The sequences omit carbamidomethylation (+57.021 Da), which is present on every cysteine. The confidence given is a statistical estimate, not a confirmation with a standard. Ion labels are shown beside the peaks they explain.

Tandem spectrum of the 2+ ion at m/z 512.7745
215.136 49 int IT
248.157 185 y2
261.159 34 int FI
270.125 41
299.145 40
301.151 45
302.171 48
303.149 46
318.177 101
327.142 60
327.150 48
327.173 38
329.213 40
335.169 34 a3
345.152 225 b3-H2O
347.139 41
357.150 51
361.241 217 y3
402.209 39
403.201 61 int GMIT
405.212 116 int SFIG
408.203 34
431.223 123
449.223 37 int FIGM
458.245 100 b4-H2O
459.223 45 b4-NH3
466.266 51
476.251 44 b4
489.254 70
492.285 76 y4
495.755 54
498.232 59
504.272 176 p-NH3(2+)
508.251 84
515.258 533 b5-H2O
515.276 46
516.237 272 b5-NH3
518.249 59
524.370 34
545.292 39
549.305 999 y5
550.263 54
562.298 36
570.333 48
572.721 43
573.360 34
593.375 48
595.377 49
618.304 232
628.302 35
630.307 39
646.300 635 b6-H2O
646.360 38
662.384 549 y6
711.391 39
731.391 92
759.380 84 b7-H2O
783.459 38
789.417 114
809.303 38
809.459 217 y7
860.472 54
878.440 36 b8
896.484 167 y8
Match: QSFIGMITK (confidence 99%)
Formula: C46H77N11O13S | Matched intensity: 68% | Source protein: Pentraxin family member (LOC116049527, A0A8D0CY19) | Residues: 165-173 | Residues the ladder does not order: none

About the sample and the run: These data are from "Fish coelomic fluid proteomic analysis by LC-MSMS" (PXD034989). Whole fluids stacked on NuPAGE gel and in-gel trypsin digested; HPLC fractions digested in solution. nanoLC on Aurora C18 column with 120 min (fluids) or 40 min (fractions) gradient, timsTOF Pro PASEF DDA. Cleavage enzyme: trypsin. Acquisition was done on timsTOF Pro.